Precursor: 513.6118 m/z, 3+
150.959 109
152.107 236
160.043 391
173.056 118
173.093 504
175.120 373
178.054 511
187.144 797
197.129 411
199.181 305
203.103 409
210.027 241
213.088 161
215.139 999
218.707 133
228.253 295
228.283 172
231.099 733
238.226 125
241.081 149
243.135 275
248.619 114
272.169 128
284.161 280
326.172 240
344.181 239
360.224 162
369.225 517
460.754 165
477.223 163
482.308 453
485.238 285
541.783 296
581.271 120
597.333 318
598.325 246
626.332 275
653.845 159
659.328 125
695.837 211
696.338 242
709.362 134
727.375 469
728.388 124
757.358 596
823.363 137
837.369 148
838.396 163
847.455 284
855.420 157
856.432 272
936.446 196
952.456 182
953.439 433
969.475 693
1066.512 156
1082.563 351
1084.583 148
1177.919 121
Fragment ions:
  215.139 b2+
  187.144 a2+
  969.475 y8+
  727.375 y6+
  197.129 b2-H2O+
  1082.563 y9+
  541.783 y9++
  485.238 y8++
  626.332 y5+
  598.325 y10++
  326.172 b3-H2O+
  344.181 b3+
  952.456 y8-NH3+
  838.396 y7-NH3+
  360.224 y3+
  653.845 y11-H2O++
  855.420 y7+
  709.362 y6-H2O+
Shortlist:
- LTEIINQTHENVK [confident, 99%]
Formula: C66H111N19O23
Theoretical neutral mass: 1537.8100 Da
Precursor error: +2.3 ppm
Backbone bonds with an ion: 8 of 12
Protein match: Glycerol-3-phosphate dehydrogenase [NAD(+)] (LOC112467684, A0A6J1RAX0)
Residues: 48-60
Residues the ladder does not order: L1-T2, H9-E10, N11-K13

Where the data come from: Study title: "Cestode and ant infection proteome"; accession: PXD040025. Source organism: Temnothorax nylanderi. The protein sample was treated with trypsin for digestion. MS instrument: Q Exactive HF | fragmentation: HCD.